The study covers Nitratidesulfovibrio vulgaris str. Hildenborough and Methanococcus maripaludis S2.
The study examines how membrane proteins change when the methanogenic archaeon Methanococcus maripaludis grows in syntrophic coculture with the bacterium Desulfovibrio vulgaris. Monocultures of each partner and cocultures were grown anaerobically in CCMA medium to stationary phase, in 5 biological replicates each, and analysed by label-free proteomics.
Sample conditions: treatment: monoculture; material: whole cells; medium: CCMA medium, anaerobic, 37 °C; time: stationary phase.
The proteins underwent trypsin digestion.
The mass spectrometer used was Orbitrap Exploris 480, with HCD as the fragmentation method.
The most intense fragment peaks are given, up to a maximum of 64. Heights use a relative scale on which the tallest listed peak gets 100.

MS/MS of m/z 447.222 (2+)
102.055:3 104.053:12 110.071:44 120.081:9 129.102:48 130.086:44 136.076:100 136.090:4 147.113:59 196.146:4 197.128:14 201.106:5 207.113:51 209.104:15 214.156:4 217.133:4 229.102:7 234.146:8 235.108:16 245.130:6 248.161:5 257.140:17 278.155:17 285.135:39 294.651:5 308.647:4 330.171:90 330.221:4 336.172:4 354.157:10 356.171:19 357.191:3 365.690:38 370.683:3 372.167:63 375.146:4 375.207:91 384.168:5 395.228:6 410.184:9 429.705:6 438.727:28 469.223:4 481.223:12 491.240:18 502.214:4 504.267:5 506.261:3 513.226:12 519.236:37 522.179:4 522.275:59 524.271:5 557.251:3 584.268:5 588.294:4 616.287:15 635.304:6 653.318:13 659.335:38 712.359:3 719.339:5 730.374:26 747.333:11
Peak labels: {"147.113": "y1 +K", "278.155": "y2 +M", "375.207": "y3 +P", "522.275": "y4 +F", "659.335": "y5 +H", "330.171": "y5++", "730.374": "y6 +A", "365.690": "y6++", "235.108": "b2 +YA", "372.167": "b3 +H", "519.236": "b4 +F", "616.287": "b5 +P", "308.647": "b5++", "747.333": "b6 +M", "129.102": "y1-H2O", "130.086": "y1-NH3", "504.267": "y4-H2O", "354.157": "b3-H2O", "207.113": "a2", "491.240": "a4", "588.294": "a5", "719.339": "a6", "201.106": "int PM-CO", "209.104": "int AH", "217.133": "int FP-CO", "229.102": "int PM", "245.130": "int FP", "257.140": "int HF-CO", "285.135": "int HF", "356.171": "int AHF", "513.226": "int HFPM", "104.053": "immonium M", "110.071": "immonium H", "120.081": "immonium F", "136.076": "immonium Y"}
Likeliest peptide: YAHFPMK, 0.99
Mods: none | Elemental formula: C43H60N10O9S | Calculated mass: 892.4265 Da | Share of listed intensity explained: 85% | Protein match: Large ribosomal subunit protein uL6 (rpl6, Q6LXD7) | Residues: 94-100 | Taxon: Methanococcus maripaludis